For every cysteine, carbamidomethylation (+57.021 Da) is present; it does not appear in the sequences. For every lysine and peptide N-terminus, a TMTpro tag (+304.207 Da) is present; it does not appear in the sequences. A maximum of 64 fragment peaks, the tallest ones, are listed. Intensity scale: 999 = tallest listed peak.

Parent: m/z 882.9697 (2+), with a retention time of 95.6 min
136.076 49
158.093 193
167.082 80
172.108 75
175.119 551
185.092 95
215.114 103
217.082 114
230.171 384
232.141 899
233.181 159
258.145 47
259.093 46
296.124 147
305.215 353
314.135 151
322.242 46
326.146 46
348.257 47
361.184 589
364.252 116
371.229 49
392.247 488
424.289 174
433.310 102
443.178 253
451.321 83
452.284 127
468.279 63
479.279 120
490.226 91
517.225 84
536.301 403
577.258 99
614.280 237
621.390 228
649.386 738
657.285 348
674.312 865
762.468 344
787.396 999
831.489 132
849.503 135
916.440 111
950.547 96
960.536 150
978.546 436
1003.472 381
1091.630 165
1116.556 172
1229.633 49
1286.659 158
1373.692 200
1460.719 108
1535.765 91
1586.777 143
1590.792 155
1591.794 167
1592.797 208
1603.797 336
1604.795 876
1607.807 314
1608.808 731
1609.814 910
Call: SSGLISELPSEEGR, near certain, 99%
Calculated mass: 1763.9226 Da | Error: +1.3 ppm | Matched intensity: 65% | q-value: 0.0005 | Neutral mass: 1763.925 Da | Stretches of unproven order: none
Fragment matches: 158.09 (y1-NH3), 167.08 (internal-PS-H2O), 175.12 (y1), 185.09 (internal-PS), 215.11 (y2-NH3), 217.08 (internal-SE), 232.14 (y2), 258.15 (internal-SGL), 259.09 (internal-EE), 296.12 (internal-PSE-H2O), 305.22 (cleaved tag), 314.14 (internal-PSE), 361.18 (y3), 364.25 (a1), 371.23 (internal-SGLI), 392.25 (b1), 443.18 (internal-PSEE), 479.28 (b2), 490.23 (y4), 536.30 (b3), 577.26 (y5), 621.39 (a4), 649.39 (b4), 657.29 (y6-NH3), 674.31 (y6), 762.47 (b5), 787.40 (y7), 831.49 (b6-H2O), 849.50 (b6), 916.44 (y8), 950.55 (a7), 960.54 (b7-H2O), 978.55 (b7), 1003.47 (y9), 1091.63 (b8), 1116.56 (y10), 1229.63 (y11), 1286.66 (y12), 1373.69 (y13)

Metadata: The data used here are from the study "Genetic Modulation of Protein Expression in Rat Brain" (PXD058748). Taxon: Rattus norvegicus. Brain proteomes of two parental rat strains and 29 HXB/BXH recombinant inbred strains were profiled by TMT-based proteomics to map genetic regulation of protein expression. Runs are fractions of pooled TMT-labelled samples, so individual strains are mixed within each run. Sample details: material: whole brain. Peptides were produced with trypsin as the protease. Acquisition details: instrument Orbitrap Fusion, fragmentation HCD.